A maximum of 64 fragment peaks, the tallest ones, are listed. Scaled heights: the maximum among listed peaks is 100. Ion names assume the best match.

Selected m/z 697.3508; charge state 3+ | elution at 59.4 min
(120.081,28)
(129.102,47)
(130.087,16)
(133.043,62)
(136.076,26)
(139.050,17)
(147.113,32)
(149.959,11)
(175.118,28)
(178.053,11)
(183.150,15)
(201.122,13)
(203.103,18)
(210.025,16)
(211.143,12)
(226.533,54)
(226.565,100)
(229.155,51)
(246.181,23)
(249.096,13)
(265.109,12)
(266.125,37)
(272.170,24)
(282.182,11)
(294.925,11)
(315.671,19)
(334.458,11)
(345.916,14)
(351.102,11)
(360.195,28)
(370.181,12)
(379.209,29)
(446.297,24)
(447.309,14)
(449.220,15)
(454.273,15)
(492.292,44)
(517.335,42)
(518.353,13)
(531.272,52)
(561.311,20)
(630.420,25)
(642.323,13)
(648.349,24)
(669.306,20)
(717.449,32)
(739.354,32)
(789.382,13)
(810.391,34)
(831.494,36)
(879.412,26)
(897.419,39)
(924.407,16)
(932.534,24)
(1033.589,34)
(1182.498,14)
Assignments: {"imm C(cam)": 133.043, "y2-NH3+": 229.155, "y1-H2O+": 129.102, "b4+": 492.292, "y5+": 517.335, "b8+": 897.419, "b2+": 266.125, "y8+": 831.494, "b7+": 810.391, "y10+": 1033.589, "y7+": 717.449, "b6+": 739.354, "y1+": 147.113, "b3+": 379.209, "b8-H2O+": 879.412, "y6+": 630.420, "y4+": 446.297, "y9+": 932.534, "y2+": 246.181, "b5-H2O+": 561.311, "int(TT)": 203.103, "y1-NH3+": 130.087, "b8++": 449.220, "int(IS)": 201.122, "b2-NH3+": 249.096, "b6++": 370.181}
Proposed sequence: HQIISC[Carbamidomethyl]ASC[Carbamidomethyl]TTNSIASIVK - confident, 99%
Theoretical neutral mass: 2089.0296 Da; Precursor error: +0.5 ppm; Matched intensity: 54%; Backbone bonds with an ion: 15 of 18; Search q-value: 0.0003; Organism: Fervidobacterium changbaicum; Precursor neutral mass: 2089.031 Da

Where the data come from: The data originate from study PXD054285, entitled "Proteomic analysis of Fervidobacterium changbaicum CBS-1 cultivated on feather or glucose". Sample from Fervidobacterium changbaicum. Experimental condition: strain: CBS-1; genome: CP026721. The protease used was trypsin. The spectra were recorded on Orbitrap Exploris 480.